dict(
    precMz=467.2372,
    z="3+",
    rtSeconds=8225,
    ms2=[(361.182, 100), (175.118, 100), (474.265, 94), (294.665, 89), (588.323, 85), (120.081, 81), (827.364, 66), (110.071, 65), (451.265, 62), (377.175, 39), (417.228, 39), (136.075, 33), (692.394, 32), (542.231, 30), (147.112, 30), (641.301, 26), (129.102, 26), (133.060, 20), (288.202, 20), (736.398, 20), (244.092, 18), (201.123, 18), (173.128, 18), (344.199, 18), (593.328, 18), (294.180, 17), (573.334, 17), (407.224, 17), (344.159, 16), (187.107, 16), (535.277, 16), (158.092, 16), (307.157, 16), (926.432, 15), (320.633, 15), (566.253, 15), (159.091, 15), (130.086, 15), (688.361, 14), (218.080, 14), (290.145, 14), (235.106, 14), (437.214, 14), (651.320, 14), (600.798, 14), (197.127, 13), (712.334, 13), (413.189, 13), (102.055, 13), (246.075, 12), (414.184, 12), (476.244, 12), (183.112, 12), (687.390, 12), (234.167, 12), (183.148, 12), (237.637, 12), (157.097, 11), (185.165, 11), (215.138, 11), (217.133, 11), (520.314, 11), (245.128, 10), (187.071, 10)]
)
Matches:
1. AFH(+57.02)EVADVIADR | uncertain
2. (+57.02)-AFHEVADVIADR | outside chance
Observed mass: 1398.690 Da
Labelled peaks (first sequence):
| m/z | ion |
|---|---|
| 102.055 | immonium E |
| 110.071 | immonium H |
| 120.081 | immonium F |
| 158.092 | y_1-NH3 |
| 175.118 | y_1 |
| 187.071 | int AD |
| 237.637 | y_4 2+ |
| 290.145 | y_2 |
| 344.159 | y_3-NH3 |
| 361.182 | y_3 |
| 413.189 | b_3 |
| 414.184 | b_7 2+ |
| 474.265 | y_4 |
| 542.231 | b_4 |
| 573.334 | y_5 |
| 641.301 | b_5 |
| 688.361 | y_6 |
| 712.334 | b_6 |
| 827.364 | b_7 |
| 926.432 | b_8 |

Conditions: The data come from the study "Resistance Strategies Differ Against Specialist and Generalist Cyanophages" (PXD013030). Experimental condition: organism: Synechococcus; treatment: cyanophage infection. enzyme=trypsin. Fragment spectra were generated by HCD and measured on Q Exactive.